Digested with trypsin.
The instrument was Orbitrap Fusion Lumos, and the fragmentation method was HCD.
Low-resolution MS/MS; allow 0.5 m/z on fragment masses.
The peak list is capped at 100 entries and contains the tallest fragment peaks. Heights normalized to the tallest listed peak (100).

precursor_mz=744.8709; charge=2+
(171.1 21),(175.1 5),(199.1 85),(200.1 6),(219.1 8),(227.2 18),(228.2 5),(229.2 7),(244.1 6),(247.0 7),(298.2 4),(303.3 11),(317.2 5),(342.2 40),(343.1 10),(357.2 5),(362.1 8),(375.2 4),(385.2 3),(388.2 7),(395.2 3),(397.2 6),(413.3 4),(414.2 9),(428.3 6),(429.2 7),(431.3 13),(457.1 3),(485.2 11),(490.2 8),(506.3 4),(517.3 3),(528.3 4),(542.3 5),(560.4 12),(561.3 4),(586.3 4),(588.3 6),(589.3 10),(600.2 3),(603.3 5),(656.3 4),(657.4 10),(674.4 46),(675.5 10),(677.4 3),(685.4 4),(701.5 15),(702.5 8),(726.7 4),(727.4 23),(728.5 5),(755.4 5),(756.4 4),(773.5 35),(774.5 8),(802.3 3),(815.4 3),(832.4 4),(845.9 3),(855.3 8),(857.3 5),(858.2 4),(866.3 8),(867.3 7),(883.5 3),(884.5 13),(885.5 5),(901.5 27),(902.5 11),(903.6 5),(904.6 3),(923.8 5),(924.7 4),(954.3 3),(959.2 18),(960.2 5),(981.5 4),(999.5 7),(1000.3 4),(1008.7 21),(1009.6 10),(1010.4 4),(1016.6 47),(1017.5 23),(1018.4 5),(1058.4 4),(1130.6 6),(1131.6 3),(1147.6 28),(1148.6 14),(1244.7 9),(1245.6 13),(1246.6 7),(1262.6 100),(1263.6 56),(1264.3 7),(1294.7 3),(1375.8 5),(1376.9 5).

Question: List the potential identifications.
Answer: LIDMDQVNEQGVK
ID confidence: 0.99

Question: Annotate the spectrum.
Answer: 199.1 -> a2, 227.2 -> b2, 229.2 -> y2-NH3, 303.3 -> y3, 342.2 -> b3, 413.3 -> y4-H2O, 414.2 -> y4-NH3, 431.3 -> y4, 542.3 -> y5-H2O, 560.4 -> y5, 561.3 -> y5 13C, 588.3 -> b5, 656.3 -> y6-H2O, 657.4 -> y6-NH3, 674.4 -> y6, 675.5 -> y6 13C, 755.4 -> y7-H2O, 773.5 -> y7, 774.5 -> y7 13C, 815.4 -> b7, 883.5 -> y8-H2O, 884.5 -> y8-NH3, 885.5 -> y8-NH3 13C, 901.5 -> y8, 902.5 -> y8 13C, 999.5 -> y9-NH3, 1000.3 -> y9-NH3 13C, 1016.6 -> y9, 1017.5 -> y9 13C, 1130.6 -> y10-NH3, 1131.6 -> y10-NH3 13C, 1147.6 -> y10, 1148.6 -> y10 13C, 1244.7 -> y11-H2O, 1245.6 -> y11-NH3, 1246.6 -> y11-NH3 13C, 1262.6 -> y11, 1263.6 -> y11 13C, 1375.8 -> y12, 1376.9 -> y12 13C